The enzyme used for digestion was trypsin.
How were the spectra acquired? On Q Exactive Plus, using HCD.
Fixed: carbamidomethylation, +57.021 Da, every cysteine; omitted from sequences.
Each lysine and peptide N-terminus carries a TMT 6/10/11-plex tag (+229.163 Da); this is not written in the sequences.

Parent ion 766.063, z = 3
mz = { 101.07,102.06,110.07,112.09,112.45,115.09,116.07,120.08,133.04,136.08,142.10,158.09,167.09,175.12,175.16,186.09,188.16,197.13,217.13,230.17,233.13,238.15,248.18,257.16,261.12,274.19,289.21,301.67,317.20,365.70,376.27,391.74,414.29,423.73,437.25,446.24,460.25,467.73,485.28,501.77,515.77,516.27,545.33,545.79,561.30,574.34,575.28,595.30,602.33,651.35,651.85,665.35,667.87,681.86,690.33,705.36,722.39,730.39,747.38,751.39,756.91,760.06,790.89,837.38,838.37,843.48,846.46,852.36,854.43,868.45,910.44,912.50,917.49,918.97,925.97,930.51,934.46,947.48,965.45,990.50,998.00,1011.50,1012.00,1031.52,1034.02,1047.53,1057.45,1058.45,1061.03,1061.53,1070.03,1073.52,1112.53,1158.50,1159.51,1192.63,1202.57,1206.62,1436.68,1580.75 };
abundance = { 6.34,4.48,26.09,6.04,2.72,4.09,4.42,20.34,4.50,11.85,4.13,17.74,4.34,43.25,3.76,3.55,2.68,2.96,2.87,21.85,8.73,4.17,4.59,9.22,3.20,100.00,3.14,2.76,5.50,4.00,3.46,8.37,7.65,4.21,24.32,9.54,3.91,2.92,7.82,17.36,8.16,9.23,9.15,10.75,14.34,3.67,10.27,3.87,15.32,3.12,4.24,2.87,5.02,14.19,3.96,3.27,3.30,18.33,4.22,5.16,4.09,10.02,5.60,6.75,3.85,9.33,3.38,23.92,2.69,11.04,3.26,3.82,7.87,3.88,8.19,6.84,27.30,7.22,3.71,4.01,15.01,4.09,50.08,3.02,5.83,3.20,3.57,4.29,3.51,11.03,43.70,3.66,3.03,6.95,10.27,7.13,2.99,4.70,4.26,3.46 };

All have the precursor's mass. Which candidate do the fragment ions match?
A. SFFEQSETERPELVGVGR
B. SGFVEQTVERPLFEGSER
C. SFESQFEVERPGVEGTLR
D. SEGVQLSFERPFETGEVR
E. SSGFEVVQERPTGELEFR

Candidate D. Totals of matched b and y ions: 5 for A, 10 for B, 5 for C, 22 for D and 4 for E.

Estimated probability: 99%
Fragment annotation: y1 at 175.12; y2 at 274.19; y4 at 460.25; y5 at 561.30; y8 at 934.46; y8 2+ at 467.73; y9 2+ at 545.79; y16 2+ at 925.97; y17 2+ at 990.50; b1 at 317.20; b2 at 446.24; b4 at 602.33; b5 at 730.39; b6 at 843.48; b7 at 930.51; b9 at 1206.62; b10 2+ at 681.86; b13 2+ at 868.45; b14 2+ at 918.97; b15 2+ at 947.48; b16 2+ at 1012.00; b17 2+ at 1061.53; y1-NH3 at 158.09; y2-NH3 at 257.16; y10-NH3 at 1202.57; y12-NH3 at 1436.68; b7-H2O at 912.50; a1 at 289.21; a4 at 574.34; prec-H2O 3+ at 760.06; imm. Q at 101.07; imm. E at 102.06; imm. R-NH3 at 112.09; imm. F at 120.08; intact tag at 230.17